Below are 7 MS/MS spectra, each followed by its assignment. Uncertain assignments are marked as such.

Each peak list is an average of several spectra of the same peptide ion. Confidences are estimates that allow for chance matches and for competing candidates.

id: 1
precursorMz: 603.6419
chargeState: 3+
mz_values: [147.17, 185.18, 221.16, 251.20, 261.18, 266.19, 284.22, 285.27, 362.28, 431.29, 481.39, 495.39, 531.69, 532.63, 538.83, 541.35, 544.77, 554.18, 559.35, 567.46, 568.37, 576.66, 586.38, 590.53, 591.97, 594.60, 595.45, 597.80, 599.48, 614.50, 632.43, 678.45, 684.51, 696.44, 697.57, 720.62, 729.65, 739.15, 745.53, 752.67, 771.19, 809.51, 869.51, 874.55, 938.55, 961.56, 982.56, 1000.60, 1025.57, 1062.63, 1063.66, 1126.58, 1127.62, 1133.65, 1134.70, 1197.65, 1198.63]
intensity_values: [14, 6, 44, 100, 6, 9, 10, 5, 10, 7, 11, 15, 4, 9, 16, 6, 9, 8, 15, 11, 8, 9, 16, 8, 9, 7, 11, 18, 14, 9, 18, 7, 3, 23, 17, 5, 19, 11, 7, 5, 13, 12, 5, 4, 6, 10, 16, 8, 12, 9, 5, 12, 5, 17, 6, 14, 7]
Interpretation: IHTFIATSEIHM[Oxidation]QHK
Probability: 0.99
Matched intensity: 50%
Peak annotations:
251.20: b2
696.44: y5
729.65: y12(2+)
597.80: precursor-H2O(3+)
982.56: b9-H2O
559.35: y4
599.48: y10(2+)
1197.65: y10
147.17: y1
771.19: y13-H2O(2+)
1126.58: y9
1025.57: y8
809.51: y6
284.22: y2
266.19: y2-H2O
590.53: y10-H2O(2+)
1000.60: b9
1198.63: y10+i
678.45: y5-H2O
938.55: y7
541.35: y4-H2O
1127.62: y9+i
720.62: y12-H2O(2+)

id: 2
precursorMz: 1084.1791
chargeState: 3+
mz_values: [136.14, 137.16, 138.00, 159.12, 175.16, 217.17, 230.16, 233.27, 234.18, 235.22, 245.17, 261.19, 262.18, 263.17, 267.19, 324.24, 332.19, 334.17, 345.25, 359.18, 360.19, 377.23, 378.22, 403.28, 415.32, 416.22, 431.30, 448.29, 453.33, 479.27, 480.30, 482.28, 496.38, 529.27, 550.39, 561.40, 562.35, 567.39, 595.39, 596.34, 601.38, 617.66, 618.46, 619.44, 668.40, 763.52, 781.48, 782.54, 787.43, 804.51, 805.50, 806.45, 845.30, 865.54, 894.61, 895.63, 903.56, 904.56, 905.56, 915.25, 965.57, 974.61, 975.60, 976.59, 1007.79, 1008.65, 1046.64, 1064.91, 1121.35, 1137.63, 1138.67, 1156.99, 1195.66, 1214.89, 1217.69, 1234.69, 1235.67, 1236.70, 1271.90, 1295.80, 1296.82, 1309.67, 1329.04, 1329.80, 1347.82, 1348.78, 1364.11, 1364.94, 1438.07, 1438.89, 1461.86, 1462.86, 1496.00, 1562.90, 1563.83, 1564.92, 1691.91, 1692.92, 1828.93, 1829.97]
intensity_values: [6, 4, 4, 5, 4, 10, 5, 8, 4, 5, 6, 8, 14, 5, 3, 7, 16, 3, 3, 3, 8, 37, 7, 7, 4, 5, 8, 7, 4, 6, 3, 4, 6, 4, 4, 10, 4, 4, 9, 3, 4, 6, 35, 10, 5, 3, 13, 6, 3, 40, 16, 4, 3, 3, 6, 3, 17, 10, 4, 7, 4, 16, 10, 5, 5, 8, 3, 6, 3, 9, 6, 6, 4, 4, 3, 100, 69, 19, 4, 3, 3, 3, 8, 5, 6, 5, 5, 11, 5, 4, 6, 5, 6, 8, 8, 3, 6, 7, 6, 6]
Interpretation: FNDFANDDALIWHETNIPYAVWGPTSTR
Probability: 0.99
Matched intensity: 64%
Peak annotations:
1234.69: y11
1235.67: y11+i
804.51: y7
377.23: b3
618.46: y6
903.56: y8
805.50: y7+i
974.61: y9
262.18: b2
561.40: y5
619.44: y6+i
975.60: y9+i
904.56: y8+i
595.39: b5
1137.63: y10
1329.04: y23(2+)
360.19: b3-NH3
1563.83: y14+i
1562.90: y14
378.22: b3+i
915.25: y16(2+)
1692.92: y15+i
1691.91: y15
1461.86: y13
1347.82: y12
1829.97: y16+i
245.17: b2-NH3
1138.67: y10+i
136.14: Y immonium
1828.93: y16
159.12: W immonium
1462.86: y13+i
1348.78: y12+i
601.38: y6-NH3
1271.90: y22(2+)
175.16: y1
562.35: y5+i
567.39: a5
1217.69: y11-NH3
359.18: b3-H2O
345.25: y3-H2O
787.43: y7-NH3
596.34: b5+i
1121.35: y19(2+)

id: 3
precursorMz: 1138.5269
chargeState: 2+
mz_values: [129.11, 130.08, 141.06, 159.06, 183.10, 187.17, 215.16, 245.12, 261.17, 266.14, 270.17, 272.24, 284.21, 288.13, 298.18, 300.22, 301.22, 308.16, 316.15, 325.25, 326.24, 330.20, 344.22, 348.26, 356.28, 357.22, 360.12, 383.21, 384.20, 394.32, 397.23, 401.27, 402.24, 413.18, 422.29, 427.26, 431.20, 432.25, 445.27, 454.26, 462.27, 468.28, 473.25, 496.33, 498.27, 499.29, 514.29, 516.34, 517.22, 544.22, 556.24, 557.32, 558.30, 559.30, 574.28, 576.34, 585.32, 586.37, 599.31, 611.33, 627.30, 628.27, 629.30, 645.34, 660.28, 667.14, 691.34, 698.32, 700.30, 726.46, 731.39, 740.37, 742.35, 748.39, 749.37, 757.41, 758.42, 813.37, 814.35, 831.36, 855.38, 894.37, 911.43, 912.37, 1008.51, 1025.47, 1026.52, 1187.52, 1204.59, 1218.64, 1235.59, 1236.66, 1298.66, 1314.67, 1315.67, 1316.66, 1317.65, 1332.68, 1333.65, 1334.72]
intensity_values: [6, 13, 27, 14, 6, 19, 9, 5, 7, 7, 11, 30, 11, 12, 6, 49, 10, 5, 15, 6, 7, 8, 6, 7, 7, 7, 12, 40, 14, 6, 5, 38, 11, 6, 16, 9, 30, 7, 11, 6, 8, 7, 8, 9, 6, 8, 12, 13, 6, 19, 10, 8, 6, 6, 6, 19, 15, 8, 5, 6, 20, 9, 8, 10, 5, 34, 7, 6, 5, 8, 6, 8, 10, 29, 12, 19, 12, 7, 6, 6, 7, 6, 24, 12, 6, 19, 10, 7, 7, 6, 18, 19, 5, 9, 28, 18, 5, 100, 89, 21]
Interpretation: IWTIDDEAPPLNYGDNNSNK
Probability: 0.99
Matched intensity: 55%
Peak annotations:
1332.68: y12
1333.65: y12+i
300.22: b2
383.21: b3-H2O
401.27: b3
667.14: y12(2+)
272.24: a2
748.39: y7
1315.67: y12-NH3
911.43: y8
576.34: y5
1025.47: y9
1235.59: y11
1316.66: y12-NH3+i
384.20: b3-H2O+i
159.06: W immonium
130.08: y1-NH3
912.37: y8+i
749.37: y7+i
514.29: b4
445.27: y4-NH3
402.24: b3+i
1026.52: y9+i
1314.67: y12-H2O
496.33: b4-H2O
462.27: y4
726.46: b6-H2O
330.20: y3-H2O
261.17: y2
855.38: b7-H2O
348.26: y3
691.34: y6
731.39: y7-NH3
611.33: b5-H2O
1218.64: y11-NH3
129.11: y1-H2O
1008.51: y9-NH3
894.37: y8-NH3

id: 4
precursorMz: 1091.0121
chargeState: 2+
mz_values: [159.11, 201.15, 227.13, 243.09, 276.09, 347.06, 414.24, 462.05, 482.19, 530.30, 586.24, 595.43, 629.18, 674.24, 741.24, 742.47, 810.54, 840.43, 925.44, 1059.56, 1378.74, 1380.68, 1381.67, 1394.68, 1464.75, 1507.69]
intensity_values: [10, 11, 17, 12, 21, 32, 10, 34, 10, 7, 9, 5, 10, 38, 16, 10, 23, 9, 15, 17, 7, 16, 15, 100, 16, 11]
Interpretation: IVDC[Carbamidomethyl]GELPEGADDGVVNFFK
Probability: 0.60
Peak annotations:
1394.68: y13
674.24: b6
810.54: y7
276.09: y2-H2O
925.44: y8
1507.69: y14

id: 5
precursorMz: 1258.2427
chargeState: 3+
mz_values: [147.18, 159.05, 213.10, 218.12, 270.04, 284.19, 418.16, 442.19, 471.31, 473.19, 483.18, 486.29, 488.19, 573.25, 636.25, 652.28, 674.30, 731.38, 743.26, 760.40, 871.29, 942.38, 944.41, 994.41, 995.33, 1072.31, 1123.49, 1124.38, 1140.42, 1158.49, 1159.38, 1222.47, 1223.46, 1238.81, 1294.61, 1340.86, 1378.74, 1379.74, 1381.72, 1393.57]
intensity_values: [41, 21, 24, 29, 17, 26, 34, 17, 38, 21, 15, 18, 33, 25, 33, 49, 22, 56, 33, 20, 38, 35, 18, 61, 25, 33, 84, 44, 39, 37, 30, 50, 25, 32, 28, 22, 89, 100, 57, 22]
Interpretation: HFDEVDQAESYASLLQFQLEEAVENEDFAEAAK
Probability: 0.90
Matched intensity: 44%
Peak annotations:
1123.49: y10
994.41: y9
1222.47: y11
1124.38: y10+i
147.18: y1
1140.42: b10-H2O
871.29: b7
1158.49: b10
942.38: b8
418.16: y4
743.26: b6
636.25: y6
1159.38: b10+i
218.12: y2
995.33: y9+i
1223.46: y11+i

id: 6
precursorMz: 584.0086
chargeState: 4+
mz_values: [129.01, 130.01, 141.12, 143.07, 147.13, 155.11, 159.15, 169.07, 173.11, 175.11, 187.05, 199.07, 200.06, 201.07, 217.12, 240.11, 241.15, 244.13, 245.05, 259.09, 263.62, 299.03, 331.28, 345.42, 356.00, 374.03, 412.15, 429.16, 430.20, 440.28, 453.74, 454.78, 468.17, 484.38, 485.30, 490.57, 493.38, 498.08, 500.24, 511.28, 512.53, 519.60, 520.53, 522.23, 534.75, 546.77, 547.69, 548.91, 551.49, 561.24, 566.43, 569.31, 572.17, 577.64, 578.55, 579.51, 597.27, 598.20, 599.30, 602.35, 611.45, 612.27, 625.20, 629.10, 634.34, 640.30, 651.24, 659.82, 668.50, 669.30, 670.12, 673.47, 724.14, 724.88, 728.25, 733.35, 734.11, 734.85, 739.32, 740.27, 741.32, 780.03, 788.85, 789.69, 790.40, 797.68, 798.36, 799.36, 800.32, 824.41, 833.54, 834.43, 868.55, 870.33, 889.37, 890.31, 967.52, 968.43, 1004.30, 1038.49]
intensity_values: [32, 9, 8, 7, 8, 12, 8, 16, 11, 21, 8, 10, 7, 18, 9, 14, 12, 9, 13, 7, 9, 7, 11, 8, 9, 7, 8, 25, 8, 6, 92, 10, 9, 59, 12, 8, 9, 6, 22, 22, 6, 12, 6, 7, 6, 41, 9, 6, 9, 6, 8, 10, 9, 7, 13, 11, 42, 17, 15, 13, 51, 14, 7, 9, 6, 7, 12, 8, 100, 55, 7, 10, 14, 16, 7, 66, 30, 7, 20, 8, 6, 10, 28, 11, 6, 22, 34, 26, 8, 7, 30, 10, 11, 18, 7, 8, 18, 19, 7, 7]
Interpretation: KDNAPAAAEEDEADSEETERR
Probability: 0.99
Matched intensity: 39%
Peak annotations:
668.50: y11(2+) or b7
453.74: y7(2+)
733.35: y12(2+)
611.45: y10(2+)
597.27: b6
546.77: y9(2+)
833.54: y14(2+)
429.16: b4
511.28: y8(2+)
175.11: y1
739.32: b8
598.20: b6+i
651.24: b7-NH3
331.28: y2
569.31: a6
244.13: b2
263.62: b5(2+)
740.27: b8+i
430.20: b4+i
412.15: b4-NH3
889.37: y7-NH3
640.30: a7
561.24: y4

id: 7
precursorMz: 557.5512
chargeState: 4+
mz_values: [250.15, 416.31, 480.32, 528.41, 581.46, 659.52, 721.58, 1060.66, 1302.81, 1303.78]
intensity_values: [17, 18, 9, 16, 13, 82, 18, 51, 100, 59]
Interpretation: HEPGTIIVHVGDALEILSNGR
Probability: 0.60
Peak annotations:
659.52: y6
416.31: y4-NH3
250.15: b2-NH3
528.41: y5-H2O

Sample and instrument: Species: Zea mays. Which fragmentation method? HCD. Fragments were measured at unit resolution, so match them within 0.5 m/z.